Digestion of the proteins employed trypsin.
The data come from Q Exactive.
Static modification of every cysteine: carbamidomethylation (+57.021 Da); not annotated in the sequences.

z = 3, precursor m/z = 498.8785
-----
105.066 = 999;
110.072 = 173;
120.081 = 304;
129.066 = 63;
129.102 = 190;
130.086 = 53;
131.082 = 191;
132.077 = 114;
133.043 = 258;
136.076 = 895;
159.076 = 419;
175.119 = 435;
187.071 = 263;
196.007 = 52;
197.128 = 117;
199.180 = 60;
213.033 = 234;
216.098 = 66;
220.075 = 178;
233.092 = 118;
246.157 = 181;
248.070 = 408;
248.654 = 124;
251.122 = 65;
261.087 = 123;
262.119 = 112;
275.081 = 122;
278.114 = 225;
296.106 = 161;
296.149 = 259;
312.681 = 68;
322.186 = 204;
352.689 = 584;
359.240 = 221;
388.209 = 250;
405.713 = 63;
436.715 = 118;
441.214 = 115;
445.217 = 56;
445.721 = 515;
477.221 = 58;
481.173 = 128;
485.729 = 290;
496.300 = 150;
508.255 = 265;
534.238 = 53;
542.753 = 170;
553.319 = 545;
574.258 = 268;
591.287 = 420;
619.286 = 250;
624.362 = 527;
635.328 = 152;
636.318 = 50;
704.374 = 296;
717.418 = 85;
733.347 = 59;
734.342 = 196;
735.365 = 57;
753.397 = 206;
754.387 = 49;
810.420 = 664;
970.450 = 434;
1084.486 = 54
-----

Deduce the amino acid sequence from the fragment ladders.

Given a precursor m/z of 498.8785 and a charge of 3+, the neutral mass equals 1493.614 Da.

Take water plus a proton (19.018) as the start and read the y series from the C-terminus:
y1 175.119: +156.101 = R
y2 246.157: +71.038 = A
y3 359.240: +113.083 = L/I
y4 496.300: +137.060 = H
y5 553.319: +57.019 = G
y6 624.362: +71.043 = A
y7 753.397: +129.035 = E
y8 810.420: +57.023 = G
y9 970.450: +160.030 = C(+57.02)
y10 1084.486: +114.036 = N
Final y -> MH+: 410.13 = an open gap

Result: [gap 410.13]NCGEAGHLAR, incomplete where a mass is shown. Read L as L or I.

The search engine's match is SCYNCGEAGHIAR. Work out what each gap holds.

Gap 410.13 -> SC[Carbamidomethyl]Y (410.126)
Peptide mass: 1493.614 Da (calculated).

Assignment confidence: 0.99
Assigned peaks:
110.072,immonium H
129.066,int. AG
133.043,immonium C(cam)
136.076,immonium Y
159.076,int. GE-CO
175.119,y1
187.071,int. GE
220.075,a2
246.157,y2
248.070,b2
248.654,y4²⁺
275.081,int. NC
278.114,int. YN
312.681,y6²⁺
322.186,int. HIA
359.240,y3
405.713,y8²⁺
477.221,y9-NH3²⁺
485.729,y9²⁺
496.300,y4
534.238,y10-NH3²⁺
542.753,y10²⁺
553.319,y5
624.362,y6
753.397,y7
810.420,y8
970.450,y9
1084.486,y10